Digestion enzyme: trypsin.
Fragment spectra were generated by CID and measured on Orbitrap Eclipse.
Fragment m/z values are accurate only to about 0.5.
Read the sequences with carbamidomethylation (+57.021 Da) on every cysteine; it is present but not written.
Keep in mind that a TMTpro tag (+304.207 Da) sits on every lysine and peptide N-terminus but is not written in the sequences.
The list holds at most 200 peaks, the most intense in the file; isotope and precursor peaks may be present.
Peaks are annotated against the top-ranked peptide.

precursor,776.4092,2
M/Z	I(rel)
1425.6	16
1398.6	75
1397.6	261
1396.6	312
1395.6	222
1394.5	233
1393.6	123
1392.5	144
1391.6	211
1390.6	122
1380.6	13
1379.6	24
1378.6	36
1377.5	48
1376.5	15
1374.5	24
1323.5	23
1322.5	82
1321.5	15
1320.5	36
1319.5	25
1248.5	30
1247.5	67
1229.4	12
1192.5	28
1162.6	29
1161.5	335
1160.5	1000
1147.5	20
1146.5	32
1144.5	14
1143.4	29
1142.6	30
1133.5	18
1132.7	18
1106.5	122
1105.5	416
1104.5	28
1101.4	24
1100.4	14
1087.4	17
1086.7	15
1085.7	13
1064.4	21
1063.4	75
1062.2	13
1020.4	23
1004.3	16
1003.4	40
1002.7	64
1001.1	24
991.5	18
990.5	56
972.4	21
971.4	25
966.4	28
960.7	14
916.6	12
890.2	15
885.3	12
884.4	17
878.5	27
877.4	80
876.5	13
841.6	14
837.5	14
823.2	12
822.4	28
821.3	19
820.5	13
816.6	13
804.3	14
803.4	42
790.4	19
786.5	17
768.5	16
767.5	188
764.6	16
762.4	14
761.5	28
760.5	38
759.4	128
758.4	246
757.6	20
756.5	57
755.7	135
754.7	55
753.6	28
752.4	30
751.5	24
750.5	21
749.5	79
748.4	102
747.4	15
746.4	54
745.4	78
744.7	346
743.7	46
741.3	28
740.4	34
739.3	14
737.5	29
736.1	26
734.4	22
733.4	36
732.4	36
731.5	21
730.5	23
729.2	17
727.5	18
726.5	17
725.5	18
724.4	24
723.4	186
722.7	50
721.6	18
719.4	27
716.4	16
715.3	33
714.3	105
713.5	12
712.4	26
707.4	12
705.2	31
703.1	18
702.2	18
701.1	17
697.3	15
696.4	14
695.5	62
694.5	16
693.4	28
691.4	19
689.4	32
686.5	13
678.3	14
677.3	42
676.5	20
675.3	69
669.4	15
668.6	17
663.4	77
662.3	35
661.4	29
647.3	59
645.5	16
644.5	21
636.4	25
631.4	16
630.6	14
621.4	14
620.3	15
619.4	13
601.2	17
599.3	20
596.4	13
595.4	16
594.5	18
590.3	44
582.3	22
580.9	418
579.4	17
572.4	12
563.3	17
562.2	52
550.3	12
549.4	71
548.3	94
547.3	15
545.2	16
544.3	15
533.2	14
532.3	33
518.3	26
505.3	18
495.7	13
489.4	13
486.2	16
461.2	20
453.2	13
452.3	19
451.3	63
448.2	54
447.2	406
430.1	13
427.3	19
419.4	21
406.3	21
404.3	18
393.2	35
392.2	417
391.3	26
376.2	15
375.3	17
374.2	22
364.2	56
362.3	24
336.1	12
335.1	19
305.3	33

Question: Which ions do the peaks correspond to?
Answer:
- y4, 447.2
- y5, 562.2
- y6, 675.3
- y7, 803.4
- y8, 966.4
- y9, 1063.4
- y10, 1160.5
- y10++, 580.9
- b1, 392.2
- b5, 877.4
- b6, 990.5
- b7, 1105.5
- b8, 1192.5
- b9, 1320.5
- b10, 1377.5
- y10-H2O, 1142.6
- a1, 364.2
- p-H2O++, 767.5
- b1 isotope, 393.2
- y4 isotope, 448.2
- y5 isotope, 563.3
- y6 isotope, 676.5
- y7 isotope, 804.3
- b5 isotope, 878.5
- b6 isotope, 991.5
- y9 isotope, 1064.4
- b7 isotope, 1106.5
- y10 isotope, 1161.5
- b9 isotope, 1321.5
- b10 isotope, 1378.6

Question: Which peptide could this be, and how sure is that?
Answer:
- SPPYQLDSQGR - 0.99

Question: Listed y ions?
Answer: y4, y5, y6, y7, y8, y9 and y10.

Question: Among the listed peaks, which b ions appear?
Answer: b1, b5, b6, b7, b8, b9 and b10.

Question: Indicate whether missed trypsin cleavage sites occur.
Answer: No, none.

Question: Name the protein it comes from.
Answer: Basal cell adhesion molecule (BCAM, P50895), residues 99 to 109.